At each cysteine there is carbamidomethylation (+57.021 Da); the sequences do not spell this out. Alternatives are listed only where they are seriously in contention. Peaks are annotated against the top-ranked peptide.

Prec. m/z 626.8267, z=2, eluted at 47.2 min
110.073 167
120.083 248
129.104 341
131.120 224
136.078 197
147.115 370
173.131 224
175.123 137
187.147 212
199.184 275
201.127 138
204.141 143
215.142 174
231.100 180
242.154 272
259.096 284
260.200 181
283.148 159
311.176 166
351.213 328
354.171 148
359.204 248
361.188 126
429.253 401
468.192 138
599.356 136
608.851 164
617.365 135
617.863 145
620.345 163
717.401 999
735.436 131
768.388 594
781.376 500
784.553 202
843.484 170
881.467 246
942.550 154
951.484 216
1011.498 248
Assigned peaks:
147.115  y1+ +K
260.200  y2+ +L
768.388  y6+
881.467  y7+ +I
259.096  b2+ +EE
129.104  y1-H2O+
354.171  b3-H2O+
231.100  a2+
136.078  imm. Y
Sequences that fit:
#1 EELISEEYLK, very high, 99%
Elemental formula: C56H89N11O21; Calculated monoisotopic mass: 1251.6234 Da; Precursor error: +12.3 ppm; Share of listed intensity explained: 26%; Cleavages seen: 5 of 9; Observed mass: 1251.639 Da

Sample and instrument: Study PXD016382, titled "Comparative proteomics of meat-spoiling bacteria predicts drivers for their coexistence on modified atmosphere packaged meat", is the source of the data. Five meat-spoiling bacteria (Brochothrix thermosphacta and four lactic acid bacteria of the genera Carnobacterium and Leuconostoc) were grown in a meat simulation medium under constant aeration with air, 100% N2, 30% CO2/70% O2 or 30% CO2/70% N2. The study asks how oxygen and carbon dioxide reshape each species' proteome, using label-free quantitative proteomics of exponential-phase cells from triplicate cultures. Recorded for this sample: material: bacterial cells; medium: meat simulation medium; time: exponential growth phase. Digestion protease: trypsin. The fragmentation method was HCD, and the measurements were made on Q Exactive HF-X.